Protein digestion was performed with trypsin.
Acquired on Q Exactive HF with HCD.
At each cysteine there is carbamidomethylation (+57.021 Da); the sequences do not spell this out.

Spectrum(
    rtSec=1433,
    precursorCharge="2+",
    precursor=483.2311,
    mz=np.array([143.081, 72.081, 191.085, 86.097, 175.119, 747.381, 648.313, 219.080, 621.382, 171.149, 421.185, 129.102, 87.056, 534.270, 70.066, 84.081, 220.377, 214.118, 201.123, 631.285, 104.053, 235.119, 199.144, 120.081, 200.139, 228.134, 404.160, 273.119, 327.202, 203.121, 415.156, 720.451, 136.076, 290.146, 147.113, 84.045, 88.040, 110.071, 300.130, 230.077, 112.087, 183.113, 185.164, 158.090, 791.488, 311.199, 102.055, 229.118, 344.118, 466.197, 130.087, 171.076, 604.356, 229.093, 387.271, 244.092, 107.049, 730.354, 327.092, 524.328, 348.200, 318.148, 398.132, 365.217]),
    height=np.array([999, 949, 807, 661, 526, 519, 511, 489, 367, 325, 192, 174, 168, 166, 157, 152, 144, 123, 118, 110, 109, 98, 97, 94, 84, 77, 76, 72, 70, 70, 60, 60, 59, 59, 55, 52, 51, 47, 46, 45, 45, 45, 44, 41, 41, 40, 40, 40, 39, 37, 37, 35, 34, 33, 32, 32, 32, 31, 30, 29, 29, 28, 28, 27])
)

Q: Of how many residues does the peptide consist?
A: Its length is 8 residues.

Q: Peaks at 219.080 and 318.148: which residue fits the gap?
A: The match is valine (V): gap 99.068, residue mass 99.068.

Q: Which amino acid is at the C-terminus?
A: Arginine, R.

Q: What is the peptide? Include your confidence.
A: SMVNLMDR
Probability: 99%

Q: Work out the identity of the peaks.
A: 175.119 (y1 +R), 290.146 (y2 +D), 421.185 (y3 +M), 534.270 (y4 +L), 648.313 (y5 +N), 747.381 (y6 +V), 219.080 (b2 +SM), 318.148 (b3 +V), 158.090 (y1-NH3), 273.119 (y2-NH3), 404.160 (y3-NH3), 631.285 (y5-NH3), 730.354 (y6-NH3), 191.085 (a2), 200.139 (int. NL-CO), 214.118 (int. VN), 228.134 (int. NL), 327.202 (int. VNL), 72.081 (imm. V), 86.097 (imm. L/I), 87.056 (imm. N), 88.040 (imm. D), 104.053 (imm. M), 112.087 (imm. R-NH3)

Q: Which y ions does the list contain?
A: y1, y2, y3, y4, y5 and y6.

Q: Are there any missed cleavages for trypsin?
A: No site was missed.

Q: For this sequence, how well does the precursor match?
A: The deviation from the calculated m/z of 483.2308 is +0.6 ppm.